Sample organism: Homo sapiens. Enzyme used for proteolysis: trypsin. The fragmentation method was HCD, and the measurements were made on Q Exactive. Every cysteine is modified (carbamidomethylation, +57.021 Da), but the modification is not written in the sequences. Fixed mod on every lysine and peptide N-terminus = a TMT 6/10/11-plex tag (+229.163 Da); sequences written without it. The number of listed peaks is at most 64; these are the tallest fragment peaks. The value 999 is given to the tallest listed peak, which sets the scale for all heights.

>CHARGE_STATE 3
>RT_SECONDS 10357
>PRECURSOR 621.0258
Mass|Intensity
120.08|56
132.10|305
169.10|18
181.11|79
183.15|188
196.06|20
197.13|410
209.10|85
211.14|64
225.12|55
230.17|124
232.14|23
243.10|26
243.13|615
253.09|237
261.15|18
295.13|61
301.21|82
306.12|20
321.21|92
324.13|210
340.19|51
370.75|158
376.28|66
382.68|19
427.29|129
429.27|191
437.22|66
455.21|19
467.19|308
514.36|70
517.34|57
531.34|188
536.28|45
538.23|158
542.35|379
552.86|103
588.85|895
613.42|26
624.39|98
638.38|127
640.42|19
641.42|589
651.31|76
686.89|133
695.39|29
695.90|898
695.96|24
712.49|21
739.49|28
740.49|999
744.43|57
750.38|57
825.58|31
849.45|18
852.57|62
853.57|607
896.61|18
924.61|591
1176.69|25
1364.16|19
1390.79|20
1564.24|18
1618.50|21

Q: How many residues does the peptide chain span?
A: Length: 15 residues.

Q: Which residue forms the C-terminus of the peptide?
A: Leucine or isoleucine, L/I.

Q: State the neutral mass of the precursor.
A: The expression (m/z − 1.00728) × 3 evaluates to 1860.056 Da.

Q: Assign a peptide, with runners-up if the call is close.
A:
1. AQLVVIAHDVDPIEL	99%

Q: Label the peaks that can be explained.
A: 132.10 [y_1], 261.15 [y_2], 301.21 [b_1], 429.27 [b_2], 542.35 [b_3], 641.42 [b_4], 740.49 [b_5], 853.57 [b_6], 924.61 [b_7], 531.34 [b_8 2+], 1176.69 [b_9], 588.85 [b_9 2+], 638.38 [b_10 2+], 1390.79 [b_11], 695.90 [b_11 2+], 744.43 [b_12 2+], 243.13 [y_2-H2O], 624.39 [b_4-NH3], 686.89 [b_11-H2O 2+], 514.36 [a_3], 613.42 [a_4], 712.49 [a_5], 825.58 [a_6], 181.11 [int. AH-CO], 183.15 [int. PI-CO], 209.10 [int. AH], 211.14 [int. PI], 253.09 [int. HD], 324.13 [int. AHD], 340.19 [int. PIE], 437.22 [int. IAHD], 455.21 [int. DPIE], 467.19 [int. HDVD], 230.17 [intact tag]

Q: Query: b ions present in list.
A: b1, b2, b3, b4, b5, b6, b7, b8, b9, b10, b11 and b12.